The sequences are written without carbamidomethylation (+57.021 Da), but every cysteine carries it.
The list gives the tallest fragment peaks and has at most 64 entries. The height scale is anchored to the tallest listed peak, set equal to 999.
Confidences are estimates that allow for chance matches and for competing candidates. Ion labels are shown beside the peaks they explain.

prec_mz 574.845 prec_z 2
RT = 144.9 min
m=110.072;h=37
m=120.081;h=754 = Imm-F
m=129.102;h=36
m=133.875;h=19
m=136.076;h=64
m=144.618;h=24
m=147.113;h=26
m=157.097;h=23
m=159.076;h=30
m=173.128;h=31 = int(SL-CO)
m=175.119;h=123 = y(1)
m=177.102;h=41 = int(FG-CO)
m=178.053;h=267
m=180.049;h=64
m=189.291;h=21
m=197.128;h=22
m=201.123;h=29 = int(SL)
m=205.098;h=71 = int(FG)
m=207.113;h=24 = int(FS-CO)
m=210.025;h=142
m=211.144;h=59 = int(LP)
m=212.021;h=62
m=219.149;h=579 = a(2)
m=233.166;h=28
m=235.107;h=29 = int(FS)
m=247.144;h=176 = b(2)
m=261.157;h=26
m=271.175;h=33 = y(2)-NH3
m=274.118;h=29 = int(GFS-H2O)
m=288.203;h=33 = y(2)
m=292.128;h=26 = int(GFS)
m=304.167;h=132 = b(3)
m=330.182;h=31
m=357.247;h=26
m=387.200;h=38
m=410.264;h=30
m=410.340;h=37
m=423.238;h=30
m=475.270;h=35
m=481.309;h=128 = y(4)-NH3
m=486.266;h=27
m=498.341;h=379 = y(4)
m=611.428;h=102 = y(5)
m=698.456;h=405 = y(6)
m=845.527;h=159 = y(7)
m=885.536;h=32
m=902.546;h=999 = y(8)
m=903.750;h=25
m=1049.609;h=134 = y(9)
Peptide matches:
#1 VFGFSLPIIR - very strong, 99%
Modifications: none | Formula: C57H89N13O12 | Theoretical neutral mass: 1147.6754 Da | Bond coverage: 8 of 9 | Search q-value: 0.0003 | Precursor neutral mass: 1147.675 Da

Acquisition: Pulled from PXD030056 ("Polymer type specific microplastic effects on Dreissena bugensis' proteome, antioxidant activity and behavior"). Sample from Dreissena rostriformis bugensis. The sample: material: digestive gland. The digest was prepared with trypsin. Spectra from Q Exactive HF-X.